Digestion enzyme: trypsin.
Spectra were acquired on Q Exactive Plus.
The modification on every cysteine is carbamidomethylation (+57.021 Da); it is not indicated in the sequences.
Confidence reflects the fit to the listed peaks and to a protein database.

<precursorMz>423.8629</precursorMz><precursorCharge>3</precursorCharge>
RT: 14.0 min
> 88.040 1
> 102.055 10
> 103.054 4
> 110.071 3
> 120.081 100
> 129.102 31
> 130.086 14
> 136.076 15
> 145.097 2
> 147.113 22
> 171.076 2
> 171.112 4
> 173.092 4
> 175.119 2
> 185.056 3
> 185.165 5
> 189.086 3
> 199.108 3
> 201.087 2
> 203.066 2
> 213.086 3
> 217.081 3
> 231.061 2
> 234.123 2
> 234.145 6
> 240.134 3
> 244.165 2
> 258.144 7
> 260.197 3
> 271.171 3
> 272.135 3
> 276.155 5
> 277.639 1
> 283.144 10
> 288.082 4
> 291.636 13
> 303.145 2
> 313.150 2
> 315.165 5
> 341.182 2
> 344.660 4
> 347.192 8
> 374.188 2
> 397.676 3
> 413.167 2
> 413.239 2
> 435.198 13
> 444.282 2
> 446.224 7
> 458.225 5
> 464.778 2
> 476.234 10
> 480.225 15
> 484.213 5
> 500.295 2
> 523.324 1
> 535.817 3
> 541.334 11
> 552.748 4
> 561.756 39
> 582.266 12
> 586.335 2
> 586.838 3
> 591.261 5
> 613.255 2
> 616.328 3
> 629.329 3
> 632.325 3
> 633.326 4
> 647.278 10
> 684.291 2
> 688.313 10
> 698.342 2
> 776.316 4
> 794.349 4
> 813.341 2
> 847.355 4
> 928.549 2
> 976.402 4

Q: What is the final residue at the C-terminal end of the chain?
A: That is lysine (K).

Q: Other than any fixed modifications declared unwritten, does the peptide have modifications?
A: The answer is no.

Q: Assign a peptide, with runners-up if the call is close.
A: FYRDPDEAEK
Match probability: 99%
Runners-up: none found

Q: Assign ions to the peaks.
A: 120.081 -> immonium F | 561.756 -> y9++ | 129.102 -> y1-H2O | 147.113 -> y1 | 480.225 -> y8++ | 136.076 -> immonium Y | 130.086 -> y1-NH3 | 435.198 -> internal YRD | 291.636 -> b4++ | 582.266 -> b4 | 102.055 -> immonium E | 283.144 -> a2 | 688.313 -> y6 | 476.234 -> y4 | 347.192 -> y3 | 258.144 -> y2-H2O | 458.225 -> y4-H2O | 484.213 -> internal RDPD | 591.261 -> y5 | 276.155 -> y2 | 344.660 -> y6++ | 173.092 -> internal EA-CO | 794.349 -> b6 | 552.748 -> y9-H2O++ | 397.676 -> b6++ | 213.086 -> internal DP | 272.135 -> internal RD | 201.087 -> internal EA | 234.123 -> b3++ | 413.167 -> internal PDEA | 88.040 -> immonium D

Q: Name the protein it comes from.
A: Small ribosomal subunit protein uS2 (NEZAVI_LOCUS2155, A0A9P0H343), residues 200 to 209.

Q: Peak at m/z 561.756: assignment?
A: The m/z 561.756 peak is y9++, meaning the last 9 residues (YRDPDEAEK), charge 2+.